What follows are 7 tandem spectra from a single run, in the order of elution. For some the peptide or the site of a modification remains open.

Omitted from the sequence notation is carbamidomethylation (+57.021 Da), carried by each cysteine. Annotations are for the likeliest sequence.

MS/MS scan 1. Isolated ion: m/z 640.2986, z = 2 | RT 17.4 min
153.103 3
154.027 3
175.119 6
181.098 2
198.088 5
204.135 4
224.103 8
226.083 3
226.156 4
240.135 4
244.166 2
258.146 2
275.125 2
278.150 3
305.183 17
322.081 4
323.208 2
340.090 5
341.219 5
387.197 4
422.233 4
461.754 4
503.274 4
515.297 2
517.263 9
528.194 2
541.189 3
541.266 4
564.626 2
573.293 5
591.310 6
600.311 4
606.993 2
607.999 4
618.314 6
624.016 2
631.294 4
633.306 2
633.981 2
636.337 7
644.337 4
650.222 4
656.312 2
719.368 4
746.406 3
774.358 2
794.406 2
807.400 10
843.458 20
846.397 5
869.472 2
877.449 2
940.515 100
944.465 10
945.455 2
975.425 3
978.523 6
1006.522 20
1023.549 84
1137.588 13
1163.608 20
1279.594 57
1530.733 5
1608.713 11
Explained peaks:
204.135,y2 +GK
305.183,y3 +T
517.263,y5 +PD
618.314,y6 +T
746.406,y7 +K
843.458,y8 +P
422.233,y8(2+)
940.515,y9 +P
340.090,b3 +GTT[Phospho]
975.425,b9
461.754,y9-H2O(2+)
1023.549,y10-H3PO4
322.081,b3-H2O
877.449,b9-H3PO4
591.310,precursor-H3PO4(2+)
631.294,precursor-H2O(2+)
1279.594,precursor
226.156,int(PK)
323.208,int(PPK)
636.337,int(PPKTPD)
ID: GTT[Phospho]PPKTPDTGK
How sure: 0.55
Next best: GT[Phospho]TPPKTPDTGK (confidence 0.40)
The doubt is over which residue is modified.

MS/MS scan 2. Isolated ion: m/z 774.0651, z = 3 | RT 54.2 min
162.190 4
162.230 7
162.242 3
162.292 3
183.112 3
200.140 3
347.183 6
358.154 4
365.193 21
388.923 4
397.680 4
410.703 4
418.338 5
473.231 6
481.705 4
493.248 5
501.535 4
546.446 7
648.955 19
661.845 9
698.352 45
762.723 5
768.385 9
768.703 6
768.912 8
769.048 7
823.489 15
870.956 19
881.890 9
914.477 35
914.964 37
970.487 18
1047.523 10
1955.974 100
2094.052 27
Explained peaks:
823.489,y8
661.845,y13(2+)
768.912,y15(2+) +TL
870.956,y17(2+) +GF
914.477,y18(2+) +S
1955.974,y19 +Q
698.352,y20(3+) +H
365.193,b3 +NLH
493.248,b4 +Q
347.183,b3-H2O
200.140,a2
768.385,precursor-NH3(3+)
ID: NLHQSGFTLSGPEEAPVRPAGR
How sure: 0.90
Precursor mass error: +0.6 ppm

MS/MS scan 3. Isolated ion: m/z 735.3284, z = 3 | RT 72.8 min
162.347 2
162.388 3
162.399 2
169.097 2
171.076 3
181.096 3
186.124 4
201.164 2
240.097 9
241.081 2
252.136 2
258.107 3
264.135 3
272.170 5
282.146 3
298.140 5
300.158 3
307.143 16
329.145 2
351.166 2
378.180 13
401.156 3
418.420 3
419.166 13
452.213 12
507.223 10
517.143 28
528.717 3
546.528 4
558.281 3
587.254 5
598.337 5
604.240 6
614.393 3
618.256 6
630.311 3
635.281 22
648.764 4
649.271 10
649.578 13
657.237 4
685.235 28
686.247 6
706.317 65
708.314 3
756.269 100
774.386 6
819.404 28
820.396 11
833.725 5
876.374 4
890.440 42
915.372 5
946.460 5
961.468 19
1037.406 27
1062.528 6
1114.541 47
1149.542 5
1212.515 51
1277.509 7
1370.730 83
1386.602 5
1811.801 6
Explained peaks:
307.143,y2 +CK
378.180,y3 +A
507.223,y4 +E
635.281,y5 +Q
706.317,y6 +A
819.404,y7 +L
890.440,y8 +A
961.468,y9 +A
1062.528,y10 +T
517.143,b4
685.235,b6 +PA
756.269,b7 +A
618.256,y5-NH3
419.166,b4-H3PO4
587.254,b6-H3PO4
1037.406,b10-H2O
648.764,b13-H2O(2+)
657.237,a6
169.097,int(PA)
240.097,int(QE-H2O)
258.107,int(QE)
282.146,int(PTT-H2O)
300.158,int(PTT)
329.145,int(AQE)
ID: [Gln->pyro-Glu]-QHTS[Phospho]PAAPTTSTAALAQEACK
How sure: 0.75
Next best: [Gln->pyro-Glu]-QHT[Phospho]SPAAPTTSTAALAQEACK (confidence 0.20)
The doubt is over which residue is modified.

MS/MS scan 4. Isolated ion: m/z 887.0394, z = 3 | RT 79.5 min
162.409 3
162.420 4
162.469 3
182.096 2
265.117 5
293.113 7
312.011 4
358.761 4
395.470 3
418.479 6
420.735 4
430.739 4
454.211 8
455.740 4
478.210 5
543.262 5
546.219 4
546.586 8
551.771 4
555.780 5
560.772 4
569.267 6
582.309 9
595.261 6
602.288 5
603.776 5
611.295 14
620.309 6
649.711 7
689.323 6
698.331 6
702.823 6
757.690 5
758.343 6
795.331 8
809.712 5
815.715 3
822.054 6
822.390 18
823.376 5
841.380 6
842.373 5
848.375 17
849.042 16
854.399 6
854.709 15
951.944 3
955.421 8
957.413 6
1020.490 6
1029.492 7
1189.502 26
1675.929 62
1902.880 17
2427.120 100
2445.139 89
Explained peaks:
454.211,y3 +CFK
582.309,y4 +K
955.421,y7 +EED
478.210,y7(2+)
293.113,b2 +EY
543.262,b4 +LH
758.343,b7 +SAG
569.267,y9-H3PO4(2+)
795.331,y13-H3PO4(2+)
841.380,b8-H2O
620.309,b12-H3PO4(2+)
265.117,a2
ID: EYLHSAGTIS[Phospho]PTSS[Phospho]LEEDKCFK
How sure: 0.60
Next best: EYLHSAGTIS[Phospho]PTS[Phospho]SLEEDKCFK (confidence 0.10); EYLHSAGTISPTS[Phospho]S[Phospho]LEEDKCFK (confidence 0.10); another sequence or form (confidence 0.20)
The doubt is over which residue is modified.

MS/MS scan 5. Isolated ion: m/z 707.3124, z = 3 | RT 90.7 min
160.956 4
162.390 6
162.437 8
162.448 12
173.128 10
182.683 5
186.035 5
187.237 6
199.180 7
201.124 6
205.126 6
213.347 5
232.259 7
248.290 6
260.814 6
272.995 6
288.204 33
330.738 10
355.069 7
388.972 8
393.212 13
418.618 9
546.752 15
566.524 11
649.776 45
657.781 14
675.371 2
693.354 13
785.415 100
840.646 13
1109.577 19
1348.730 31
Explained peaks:
288.204,y2 +LR
785.415,y7
393.212,y7(2+)
649.776,y11(2+)
201.124,b2 +SL
173.128,a2
ID: SLPHWNSQS[Phospho]SMPSTPDLR
How sure: 0.20
Next best: SLPHWNS[Phospho]QSSMPSTPDLR (confidence 0.20); SLPHWNSQSS[Phospho]MPSTPDLR (confidence 0.15); another sequence or form (confidence 0.45)
The doubt is over which residue is modified.

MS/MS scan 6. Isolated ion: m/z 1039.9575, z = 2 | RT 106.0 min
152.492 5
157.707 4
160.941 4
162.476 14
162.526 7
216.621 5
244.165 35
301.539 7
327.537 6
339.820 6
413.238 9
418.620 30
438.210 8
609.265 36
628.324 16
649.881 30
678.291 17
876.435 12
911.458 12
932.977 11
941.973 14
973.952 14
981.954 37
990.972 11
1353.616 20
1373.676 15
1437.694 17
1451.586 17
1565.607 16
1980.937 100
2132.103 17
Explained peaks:
244.165,y2 +PK
609.265,y5 +PTS[Phospho]
1451.586,y12
1565.607,y13 +N
413.238,b4
628.324,b6 +TN
678.291,y6-H3PO4
1353.616,y12-H3PO4
990.972,precursor-H3PO4(2+)
ID: LGLETNPFTDSKS[Phospho]PTS[Phospho]PK
How sure: 0.70
Next best: LGLETNPFTDS[Phospho]KSPTS[Phospho]PK (confidence 0.05); another sequence or form (confidence 0.25)
The doubt is over which residue is modified.

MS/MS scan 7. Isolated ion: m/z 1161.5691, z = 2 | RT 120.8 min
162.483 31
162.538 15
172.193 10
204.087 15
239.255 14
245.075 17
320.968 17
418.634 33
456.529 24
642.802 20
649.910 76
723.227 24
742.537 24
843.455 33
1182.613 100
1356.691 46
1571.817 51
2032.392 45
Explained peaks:
843.455,y8
1182.613,y11 +PLE
1356.691,y13 +SS
ID: SLSS[Phospho]PTVTLSSPLEGANNAQIR
How sure: 0.25
Next best: S[Phospho]LSSPTVTLSSPLEGANNAQIR (confidence 0.20); SLS[Phospho]SPTVTLSSPLEGANNAQIR (confidence 0.05); SLSSPT[Phospho]VTLSSPLEGANNAQIR (confidence 0.05); another sequence or form (confidence 0.45)
The doubt is over which residue is modified.

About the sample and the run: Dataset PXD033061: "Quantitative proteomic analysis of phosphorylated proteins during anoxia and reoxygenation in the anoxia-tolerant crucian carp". The analysed material came from Carassius carassius. The sample: material: brain; extract: phosphopeptides (TiO2 enrichment). Digest: trypsin. Mass spectrometer used: Q Exactive.